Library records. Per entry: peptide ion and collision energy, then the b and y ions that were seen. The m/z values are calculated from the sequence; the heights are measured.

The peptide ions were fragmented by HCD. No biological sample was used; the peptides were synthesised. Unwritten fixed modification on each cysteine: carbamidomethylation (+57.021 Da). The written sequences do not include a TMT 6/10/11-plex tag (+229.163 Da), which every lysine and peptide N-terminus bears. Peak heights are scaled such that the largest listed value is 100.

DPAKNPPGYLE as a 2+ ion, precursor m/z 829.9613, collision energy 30
    148.060:1 y1
    261.145:6 y2
    345.197:95 b1
    424.208:1 y3
    442.250:3 b2
    492.798:80 b5^2
    513.287:7 b3
    541.324:41 b6^2
    578.282:14 y5
    589.850:4 b7^2
    618.361:38 b8^2
    657.866:10 y10^2
    675.335:100 y6
    699.893:82 b9^2
    756.435:53 b10^2
    789.378:5 y7
    870.545:12 b4
    984.588:46 b5
    1081.641:2 b6
    1146.636:3 y8
    1314.725:23 y10

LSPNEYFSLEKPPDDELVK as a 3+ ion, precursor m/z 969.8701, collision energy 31
    343.254:33 b1
    376.276:32 y1
    430.286:36 b2
    475.344:10 y2
    522.792:2 y7^2
    571.319:36 y8^2
    588.428:10 y3
    641.382:3 b4
    717.471:27 y4
    749.948:30 y9^2
    770.425:12 b5
    814.469:9 y10^2
    832.498:26 y5
    871.011:11 y11^2
    883.990:100 b11^2
    914.527:7 y12^2
    932.516:7 b12^2
    933.488:11 b6
    947.525:3 y6
    988.061:4 y13^2
    1038.556:18 b14^2
    1044.578:12 y7
    1069.593:6 y14^2
    1080.556:5 b7
    1096.070:17 b15^2
    1134.114:2 y15^2
    1141.630:72 y8
    1160.591:4 b16^2
    1167.588:4 b8
    1217.133:4 b17^2
    1239.662:13 y17^2
    1266.667:6 b18^2
    1280.672:3 b9
    1283.178:13 y18^2
    1409.715:12 b10
    1498.888:2 y9
    1627.931:2 y10
    1766.973:4 b11

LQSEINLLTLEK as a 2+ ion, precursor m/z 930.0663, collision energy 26
    343.254:66 b1
    376.276:100 y1
    471.313:49 b2
    505.318:47 y2
    558.345:20 b3
    618.402:37 y3
    687.387:58 b4
    719.450:75 y4
    758.943:6 y11^2
    800.472:50 b5
    832.534:53 y5
    914.514:35 b6
    945.618:21 y6
    1027.599:53 b7
    1059.661:52 y7
    1140.683:52 b8
    1172.745:36 y8
    1241.730:24 b9
    1388.820:34 y10
    1483.857:42 b11
    1516.878:37 y11

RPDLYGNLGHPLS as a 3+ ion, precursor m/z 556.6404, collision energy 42
    110.071:100 imm(H)
    193.639:1 b1^2
    219.134:6 y2
    299.679:29 b3^2
    316.187:9 y3
    356.221:2 b4^2
    386.271:6 b1
    437.753:2 b5^2
    466.264:8 b6^2
    479.243:1 y9^2
    523.285:50 b7^2
    579.827:11 b8^2
    598.351:9 b3
    608.338:34 b9^2
    711.435:2 b4
    931.520:3 b6
    1045.563:11 b7
    1158.647:2 b8
    1215.668:8 b9

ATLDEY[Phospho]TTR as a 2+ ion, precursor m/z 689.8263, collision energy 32
    175.119:61 y1
    276.167:16 y2
    301.207:49 b1
    377.214:6 y3
    402.255:24 b2
    515.339:23 b3
    620.244:28 y4
    630.366:100 b4
    749.287:68 y5
    759.409:41 b5
    864.313:16 y6
    977.398:12 y7
    1002.438:15 b6
    1078.445:20 y8
    1103.486:7 b7

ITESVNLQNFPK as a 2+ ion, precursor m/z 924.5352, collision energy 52
    343.254:100 b1
    376.276:42 y1
    444.302:50 b2
    473.328:59 y2
    573.345:73 b3
    620.397:3 y3
    660.377:67 b4
    759.445:16 b5
    873.488:22 b6
    986.572:3 b7

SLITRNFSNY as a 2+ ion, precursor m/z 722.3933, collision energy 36
    182.081:11 y1
    296.124:13 y2
    317.202:66 b1
    400.763:36 b5^2
    430.286:88 b2
    457.785:33 b6^2
    531.319:16 b7^2
    574.835:36 b8^2
    631.856:100 b9^2
    644.418:68 b4
    800.369:17 y6
    800.519:11 b5
    901.416:38 y7
    914.562:8 b6
    1014.500:54 y8
    1061.630:13 b7
    1127.584:62 y9
    1148.662:9 b8